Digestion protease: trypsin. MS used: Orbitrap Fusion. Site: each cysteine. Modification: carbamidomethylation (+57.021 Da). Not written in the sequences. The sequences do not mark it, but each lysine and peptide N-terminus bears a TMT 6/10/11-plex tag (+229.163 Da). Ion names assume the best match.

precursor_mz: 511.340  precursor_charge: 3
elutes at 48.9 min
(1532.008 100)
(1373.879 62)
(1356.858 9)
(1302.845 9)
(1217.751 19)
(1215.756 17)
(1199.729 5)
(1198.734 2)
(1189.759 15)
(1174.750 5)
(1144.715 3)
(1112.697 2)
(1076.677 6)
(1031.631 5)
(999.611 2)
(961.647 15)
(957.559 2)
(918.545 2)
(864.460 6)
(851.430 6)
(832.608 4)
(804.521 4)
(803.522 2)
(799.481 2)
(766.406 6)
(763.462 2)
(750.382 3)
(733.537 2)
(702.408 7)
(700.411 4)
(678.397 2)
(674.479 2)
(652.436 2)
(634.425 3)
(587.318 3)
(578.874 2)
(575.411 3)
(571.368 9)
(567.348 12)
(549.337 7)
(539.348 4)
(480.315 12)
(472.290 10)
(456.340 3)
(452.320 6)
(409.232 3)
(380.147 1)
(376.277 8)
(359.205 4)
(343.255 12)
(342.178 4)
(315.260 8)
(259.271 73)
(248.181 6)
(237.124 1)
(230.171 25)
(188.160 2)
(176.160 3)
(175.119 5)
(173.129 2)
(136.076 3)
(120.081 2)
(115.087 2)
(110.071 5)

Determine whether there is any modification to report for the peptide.
No modifications to list.

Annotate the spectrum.
376.277: y1 +K
733.537: y2 +K
832.608: y3 +V
961.647: y4 +E
1076.677: y5 +D
1189.759: y6 +I
343.255: b1 +I
456.340: b2 +I
571.368: b3 +D
700.411: b4 +E
799.481: b5 +V
578.874: b6++ +K
315.260: a1
1532.008: p
230.171: cleaved tag

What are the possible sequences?
IIDEVKK
Confidence: high, 99%
Other possibilities: n/a

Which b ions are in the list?
b1, b2, b3, b4, b5 and b6.